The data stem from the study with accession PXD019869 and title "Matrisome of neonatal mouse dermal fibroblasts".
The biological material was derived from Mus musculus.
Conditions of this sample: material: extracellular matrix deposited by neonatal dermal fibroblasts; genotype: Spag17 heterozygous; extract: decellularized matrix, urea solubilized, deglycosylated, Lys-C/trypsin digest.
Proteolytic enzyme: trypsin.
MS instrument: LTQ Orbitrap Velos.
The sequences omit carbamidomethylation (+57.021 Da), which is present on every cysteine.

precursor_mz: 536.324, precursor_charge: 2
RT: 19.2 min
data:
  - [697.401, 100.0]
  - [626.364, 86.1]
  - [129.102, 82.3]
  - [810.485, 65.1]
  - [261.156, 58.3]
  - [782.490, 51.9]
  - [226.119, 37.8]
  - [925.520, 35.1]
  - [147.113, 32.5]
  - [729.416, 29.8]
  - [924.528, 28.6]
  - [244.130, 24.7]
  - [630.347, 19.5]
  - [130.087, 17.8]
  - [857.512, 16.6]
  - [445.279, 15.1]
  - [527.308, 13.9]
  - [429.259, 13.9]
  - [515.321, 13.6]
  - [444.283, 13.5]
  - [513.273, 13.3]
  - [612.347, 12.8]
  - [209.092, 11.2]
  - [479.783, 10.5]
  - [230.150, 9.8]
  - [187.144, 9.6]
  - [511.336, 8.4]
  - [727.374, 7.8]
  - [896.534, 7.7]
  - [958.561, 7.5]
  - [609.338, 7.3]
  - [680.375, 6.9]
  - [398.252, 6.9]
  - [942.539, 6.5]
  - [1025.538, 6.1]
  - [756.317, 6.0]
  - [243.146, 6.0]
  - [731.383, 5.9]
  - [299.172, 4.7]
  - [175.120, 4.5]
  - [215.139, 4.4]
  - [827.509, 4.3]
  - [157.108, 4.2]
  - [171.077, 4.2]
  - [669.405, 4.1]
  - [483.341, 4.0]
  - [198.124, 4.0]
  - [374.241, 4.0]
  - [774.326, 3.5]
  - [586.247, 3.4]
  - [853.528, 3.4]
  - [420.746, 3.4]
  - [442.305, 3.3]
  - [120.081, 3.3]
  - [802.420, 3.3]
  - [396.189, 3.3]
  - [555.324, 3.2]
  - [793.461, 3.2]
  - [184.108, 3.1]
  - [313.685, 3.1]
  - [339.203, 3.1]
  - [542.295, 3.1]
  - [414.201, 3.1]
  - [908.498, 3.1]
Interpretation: ITKVDAPSLK
How sure: 0.99
PTMs: none
Elemental formula: C48H86N12O15
Calculated monoisotopic mass: 1070.6336 Da
Backbone bonds with an ion: 7 of 9
Protein: Decorin (Dcn, P28654)
Fragment assignments: 147.113 -> y1; 444.283 -> y4; 515.321 -> y5; 630.347 -> y6; 729.416 -> y7; 857.512 -> y8; 429.259 -> y8^2+; 958.561 -> y9; 479.783 -> y9^2+; 215.139 -> b2; 442.305 -> b4; 129.102 -> y1-H2O; 130.087 -> y1-NH3; 420.746 -> y8-NH3^2+; 187.144 -> a2
Probably mixed in: RQIIDAINK [z=2] - 261.156 -> y2; 374.241 -> y3; 398.252 -> b3; 445.279 -> y4; 511.336 -> b4; 626.364 -> b5; 697.401 -> b6; 810.485 -> b7; 924.528 -> b8